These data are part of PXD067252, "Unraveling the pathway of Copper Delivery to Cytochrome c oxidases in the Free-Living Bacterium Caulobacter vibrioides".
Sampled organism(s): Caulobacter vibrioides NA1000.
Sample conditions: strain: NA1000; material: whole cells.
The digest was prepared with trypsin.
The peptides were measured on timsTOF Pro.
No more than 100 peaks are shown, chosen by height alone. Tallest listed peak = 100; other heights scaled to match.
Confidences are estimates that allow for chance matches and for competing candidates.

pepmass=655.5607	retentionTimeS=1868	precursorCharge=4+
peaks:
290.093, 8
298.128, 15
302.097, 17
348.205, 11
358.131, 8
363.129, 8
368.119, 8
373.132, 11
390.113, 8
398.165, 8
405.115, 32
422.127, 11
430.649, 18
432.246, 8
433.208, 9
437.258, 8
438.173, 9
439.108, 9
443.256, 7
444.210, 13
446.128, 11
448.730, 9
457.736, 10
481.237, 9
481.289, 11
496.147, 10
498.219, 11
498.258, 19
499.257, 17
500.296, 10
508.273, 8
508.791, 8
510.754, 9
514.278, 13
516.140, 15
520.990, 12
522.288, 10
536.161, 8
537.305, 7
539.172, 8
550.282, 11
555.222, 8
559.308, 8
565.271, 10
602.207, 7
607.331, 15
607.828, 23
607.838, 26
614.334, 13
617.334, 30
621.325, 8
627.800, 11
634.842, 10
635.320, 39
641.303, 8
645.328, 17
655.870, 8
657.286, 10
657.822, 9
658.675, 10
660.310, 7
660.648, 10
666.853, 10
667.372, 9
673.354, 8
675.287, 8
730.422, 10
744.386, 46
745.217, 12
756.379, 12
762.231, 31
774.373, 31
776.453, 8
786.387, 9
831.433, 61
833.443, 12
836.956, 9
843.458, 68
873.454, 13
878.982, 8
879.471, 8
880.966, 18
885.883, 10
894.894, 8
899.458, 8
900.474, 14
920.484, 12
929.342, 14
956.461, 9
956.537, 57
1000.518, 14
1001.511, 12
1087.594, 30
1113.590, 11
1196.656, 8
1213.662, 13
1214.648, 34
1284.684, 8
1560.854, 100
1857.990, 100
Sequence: C(+57.02)EDQNDPAEPLHPTALPVHHWR [probable, 90%]
Mods: carbamidomethylation on C1
Formula: C114H167N35O35S
Share of listed intensity explained: 35%
Bonds covered: 9 of 21
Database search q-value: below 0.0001
Protein: GT1 family glyscosyl transferase (CCNA_01055, A0A0H3C5D1)
Protein positions: 38-59
Species: Caulobacter vibrioides
Observed mass: 2618.214 Da
Ion assignments: 348.205 -> internal PLH, 373.132 -> internal EDQ, 398.165 -> internal NDPA, 405.115 -> b3, 481.237 -> y3-17, 498.258 -> y3, 508.273 -> y8^2, 516.140 -> b4-17, 550.282 -> y9-17^2, 607.331 -> y10^2, 635.320 -> y4, 666.853 -> y11-18^2, 745.217 -> b6-17, 762.231 -> b6, 831.433 -> y6, 880.966 -> y15^2, 885.883 -> b16-18^2, 894.894 -> b16^2, 920.484 -> y16-18^2, 1196.656 -> y10-17, 1213.662 -> y10, 1560.854 -> y13, 1857.990 -> y16